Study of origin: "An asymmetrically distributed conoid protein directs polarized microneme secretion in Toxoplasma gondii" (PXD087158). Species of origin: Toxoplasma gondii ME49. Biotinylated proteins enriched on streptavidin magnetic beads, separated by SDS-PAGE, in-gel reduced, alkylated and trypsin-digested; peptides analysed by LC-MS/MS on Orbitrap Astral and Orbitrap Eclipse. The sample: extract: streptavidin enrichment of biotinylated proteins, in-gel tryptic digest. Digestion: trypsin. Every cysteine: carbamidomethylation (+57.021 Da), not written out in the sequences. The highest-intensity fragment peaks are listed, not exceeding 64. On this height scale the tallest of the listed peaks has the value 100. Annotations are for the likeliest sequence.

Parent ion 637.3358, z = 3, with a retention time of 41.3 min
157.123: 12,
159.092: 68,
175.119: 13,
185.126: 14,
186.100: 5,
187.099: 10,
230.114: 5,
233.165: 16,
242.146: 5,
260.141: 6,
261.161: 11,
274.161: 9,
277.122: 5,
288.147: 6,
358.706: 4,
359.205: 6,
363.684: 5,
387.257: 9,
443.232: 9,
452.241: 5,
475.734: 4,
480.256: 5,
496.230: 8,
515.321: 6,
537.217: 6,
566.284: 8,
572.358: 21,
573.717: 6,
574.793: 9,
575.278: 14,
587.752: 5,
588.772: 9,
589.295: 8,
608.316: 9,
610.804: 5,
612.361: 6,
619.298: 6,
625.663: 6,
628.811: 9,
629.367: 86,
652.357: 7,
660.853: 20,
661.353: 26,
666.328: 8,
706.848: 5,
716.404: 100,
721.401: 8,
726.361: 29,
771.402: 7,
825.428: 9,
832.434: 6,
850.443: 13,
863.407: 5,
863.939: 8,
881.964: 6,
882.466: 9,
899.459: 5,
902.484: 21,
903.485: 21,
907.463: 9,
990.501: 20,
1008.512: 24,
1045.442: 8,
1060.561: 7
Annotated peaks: 159.092 -> imm W, 175.119 -> y1, 185.126 -> b2, 230.114 -> internal ATG, 358.706 -> y7++, 443.232 -> y8-NH3++, 480.256 -> b5, 572.358 -> y5, 608.316 -> b6, 629.367 -> y6, 716.404 -> y7, 721.401 -> b7, 832.434 -> b8-H2O, 850.443 -> b8, 902.484 -> y8, 903.485 -> y8 M+1, 907.463 -> b9, 990.501 -> b10-H2O, 1008.512 -> b10, 1060.561 -> y10
Match: LATGHQLEGTWSGGQLVR
Match probability: 99%
Alternatives: none
Modifications: none; Molecular formula: C83H132N26O26; Precursor error: +2.6 ppm; Matched intensity: 55%; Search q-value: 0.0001; Precursor neutral mass: 1908.986 Da; Order taken from the database: L1-A2, T3-H5, G14-V17